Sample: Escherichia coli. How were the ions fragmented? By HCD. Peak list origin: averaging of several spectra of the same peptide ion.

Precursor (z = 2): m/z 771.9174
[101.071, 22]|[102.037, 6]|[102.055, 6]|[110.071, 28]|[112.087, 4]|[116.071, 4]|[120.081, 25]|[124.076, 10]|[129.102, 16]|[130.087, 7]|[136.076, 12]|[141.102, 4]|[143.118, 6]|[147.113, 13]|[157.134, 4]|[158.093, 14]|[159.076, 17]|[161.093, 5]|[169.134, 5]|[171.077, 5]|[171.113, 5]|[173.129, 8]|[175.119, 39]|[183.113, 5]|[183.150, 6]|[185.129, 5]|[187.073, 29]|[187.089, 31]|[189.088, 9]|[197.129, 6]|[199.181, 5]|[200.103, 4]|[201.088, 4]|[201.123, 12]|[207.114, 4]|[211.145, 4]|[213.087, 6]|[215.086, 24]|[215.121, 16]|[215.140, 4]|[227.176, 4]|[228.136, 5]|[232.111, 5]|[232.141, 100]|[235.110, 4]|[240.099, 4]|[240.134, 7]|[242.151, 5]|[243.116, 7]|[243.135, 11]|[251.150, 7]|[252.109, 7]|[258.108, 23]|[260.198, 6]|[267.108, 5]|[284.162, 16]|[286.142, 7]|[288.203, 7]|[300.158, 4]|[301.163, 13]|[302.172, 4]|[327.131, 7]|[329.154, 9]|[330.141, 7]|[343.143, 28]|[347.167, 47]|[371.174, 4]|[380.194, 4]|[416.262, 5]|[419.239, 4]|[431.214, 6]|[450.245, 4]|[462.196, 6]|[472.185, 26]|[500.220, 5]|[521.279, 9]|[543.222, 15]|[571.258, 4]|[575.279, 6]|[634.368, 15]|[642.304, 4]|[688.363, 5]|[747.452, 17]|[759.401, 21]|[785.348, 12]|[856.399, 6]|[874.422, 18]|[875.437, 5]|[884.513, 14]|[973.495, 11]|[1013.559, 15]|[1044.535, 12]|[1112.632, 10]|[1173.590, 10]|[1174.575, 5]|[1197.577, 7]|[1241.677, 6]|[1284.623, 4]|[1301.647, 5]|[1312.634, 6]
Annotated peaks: imm Q 101.071, imm E 102.055, imm H 110.071, imm R-NH3 112.087, imm F 120.081, y1-NH3 158.093, a2 161.093, b2-H2O 171.077, y1 175.119, b2 189.088, b3-H2O 284.162, b3 302.172, internal AQF 347.167, internal EHL 380.194, b4 431.214, y3 450.245, y4 521.279, y5 634.368, y6 747.452, y7 884.513, y8 1013.559, y9 1112.632, y10 1241.677
ID: TSLEVEHLLAQFR
Certainty: confident
PTMs: none | Molecular formula: C69H111N19O21 | Intensity explained: 30%